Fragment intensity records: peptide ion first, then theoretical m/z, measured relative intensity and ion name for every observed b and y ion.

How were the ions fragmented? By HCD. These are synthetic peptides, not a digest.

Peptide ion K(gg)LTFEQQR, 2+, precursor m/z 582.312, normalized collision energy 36
175.119 9 y1
303.178 4 y2
356.229 6 b2
431.236 12 y3
457.277 4 b3
560.279 12 y4
707.347 25 y5
808.395 100 y6
921.479 31 y7

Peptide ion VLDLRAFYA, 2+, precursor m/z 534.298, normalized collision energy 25
213.160 26 b2
253.118 23 y2
328.187 7 b3
408.242 4 b7^2+
484.764 3 y8^2+
489.774 5 b8^2+
597.372 3 b5
627.325 5 y5
668.409 5 b6
740.409 12 y6
815.477 44 b7
855.436 100 y7
968.520 20 y8
978.541 11 b8

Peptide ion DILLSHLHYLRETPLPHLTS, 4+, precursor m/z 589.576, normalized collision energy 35
207.098 24 y2
229.118 100 b2
320.182 12 y3
342.202 18 b3
554.293 29 y5
603.338 65 b10^2+
605.328 12 y15^3+
632.356 6 y11^2+
634.339 29 y16^3+
672.034 29 y17^3+
679.377 12 b6
709.729 59 y18^3+
782.418 12 y13^2+
838.960 6 y14^2+
951.005 12 y16^2+